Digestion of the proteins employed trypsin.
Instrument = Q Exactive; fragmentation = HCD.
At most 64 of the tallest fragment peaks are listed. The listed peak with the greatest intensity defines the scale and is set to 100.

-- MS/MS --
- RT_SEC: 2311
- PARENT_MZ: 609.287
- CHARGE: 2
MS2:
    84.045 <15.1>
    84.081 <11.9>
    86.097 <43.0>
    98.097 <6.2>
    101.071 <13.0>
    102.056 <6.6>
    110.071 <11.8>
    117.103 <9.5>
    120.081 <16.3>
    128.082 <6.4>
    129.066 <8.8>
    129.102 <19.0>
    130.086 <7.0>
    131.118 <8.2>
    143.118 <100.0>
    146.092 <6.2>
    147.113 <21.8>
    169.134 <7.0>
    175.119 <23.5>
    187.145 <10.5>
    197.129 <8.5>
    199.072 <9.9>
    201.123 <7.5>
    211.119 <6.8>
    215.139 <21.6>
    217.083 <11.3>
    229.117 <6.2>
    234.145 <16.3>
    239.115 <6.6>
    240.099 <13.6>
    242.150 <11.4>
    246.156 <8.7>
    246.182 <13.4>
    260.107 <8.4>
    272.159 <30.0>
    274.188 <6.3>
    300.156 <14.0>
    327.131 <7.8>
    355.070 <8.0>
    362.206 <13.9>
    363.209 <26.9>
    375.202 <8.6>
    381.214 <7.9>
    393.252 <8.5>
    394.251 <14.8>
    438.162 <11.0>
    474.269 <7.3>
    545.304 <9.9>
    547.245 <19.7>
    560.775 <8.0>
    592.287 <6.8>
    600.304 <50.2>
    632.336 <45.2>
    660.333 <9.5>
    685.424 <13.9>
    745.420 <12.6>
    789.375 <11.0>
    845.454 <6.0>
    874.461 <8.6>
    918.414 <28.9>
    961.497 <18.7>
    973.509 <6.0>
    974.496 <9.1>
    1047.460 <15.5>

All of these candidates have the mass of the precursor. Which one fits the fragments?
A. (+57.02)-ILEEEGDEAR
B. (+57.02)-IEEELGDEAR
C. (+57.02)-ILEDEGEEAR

Answer: B ((+57.02)-IEEELGDEAR).

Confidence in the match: 0.85
Interpreted peaks:
175.119,y1
246.156,y2
375.202,y3
547.245,y5
660.333,y6
789.375,y7
918.414,y8
1047.460,y9
300.156,b2
143.118,a1
272.159,a2
84.045,immonium E-H2O
86.097,immonium L/I
102.056,immonium E